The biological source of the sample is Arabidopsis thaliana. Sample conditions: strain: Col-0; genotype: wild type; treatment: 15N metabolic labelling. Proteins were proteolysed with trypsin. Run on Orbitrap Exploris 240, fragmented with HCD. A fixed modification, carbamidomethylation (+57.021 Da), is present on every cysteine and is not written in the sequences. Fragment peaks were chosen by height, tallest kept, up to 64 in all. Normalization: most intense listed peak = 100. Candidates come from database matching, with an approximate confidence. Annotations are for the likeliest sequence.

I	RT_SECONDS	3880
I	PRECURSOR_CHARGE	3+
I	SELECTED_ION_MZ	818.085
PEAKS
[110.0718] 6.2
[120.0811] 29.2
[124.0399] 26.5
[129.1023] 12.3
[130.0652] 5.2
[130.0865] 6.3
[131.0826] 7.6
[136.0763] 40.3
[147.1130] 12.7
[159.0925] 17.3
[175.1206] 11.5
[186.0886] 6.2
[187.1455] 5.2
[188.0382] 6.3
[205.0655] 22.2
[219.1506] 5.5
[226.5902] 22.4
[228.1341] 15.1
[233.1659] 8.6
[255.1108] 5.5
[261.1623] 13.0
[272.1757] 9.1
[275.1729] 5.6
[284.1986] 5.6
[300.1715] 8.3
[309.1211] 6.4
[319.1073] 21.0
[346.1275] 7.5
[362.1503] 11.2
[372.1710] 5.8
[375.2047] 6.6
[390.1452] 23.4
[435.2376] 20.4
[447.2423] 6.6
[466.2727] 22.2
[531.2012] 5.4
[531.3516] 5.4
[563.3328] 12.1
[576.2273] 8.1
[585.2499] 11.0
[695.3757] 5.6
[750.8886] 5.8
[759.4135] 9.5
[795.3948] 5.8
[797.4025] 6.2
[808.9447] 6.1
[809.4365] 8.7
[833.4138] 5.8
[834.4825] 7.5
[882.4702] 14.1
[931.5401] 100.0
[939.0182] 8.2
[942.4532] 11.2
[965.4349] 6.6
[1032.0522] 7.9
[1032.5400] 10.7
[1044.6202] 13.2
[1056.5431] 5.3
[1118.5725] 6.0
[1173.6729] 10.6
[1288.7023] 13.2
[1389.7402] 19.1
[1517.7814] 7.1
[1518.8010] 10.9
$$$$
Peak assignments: {"175.1206": "y1", "435.2376": "y3", "563.3328": "y4", "834.4825": "y7", "931.5401": "y8", "466.2727": "y8^2", "1044.6202": "y9", "1173.6729": "y10", "1288.7023": "y11", "1389.7402": "y12", "695.3757": "y12^2", "1517.7814": "y13", "759.4135": "y13^2", "808.9447": "y14^2", "882.4702": "y15^2", "939.0182": "y16^2", "1032.0522": "y17^2", "205.0655": "b2", "319.1073": "b3", "390.1452": "b4", "576.2273": "b5", "750.8886": "y13-NH3^2", "255.1108": "b3-CH4SO", "362.1503": "a4", "186.0886": "int(NA)", "228.1341": "int(VQ)", "233.1659": "int(LF-CO)", "261.1623": "int(LF)", "272.1757": "int(WL-CO)", "300.1715": "int(WL)", "346.1275": "int(TDE)", "372.1710": "int(NAW)", "375.2047": "int(FVQ)", "447.2423": "int(WLF)", "120.0811": "imm F", "136.0763": "imm Y", "159.0925": "imm W"}
Possible identities:
1. GM(ox)NAWLFVQTDEIPSAIKPYR, 99%
Elemental formula: C112H170N28O32S | Theoretical neutral mass: 2451.2257 Da | Explained intensity: 71% | Cleavages seen: 16 of 20 | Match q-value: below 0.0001 | Measured neutral mass: 2451.233 Da | Order not fixed by the main ion series: G1-M2, S15-I17, P19-Y20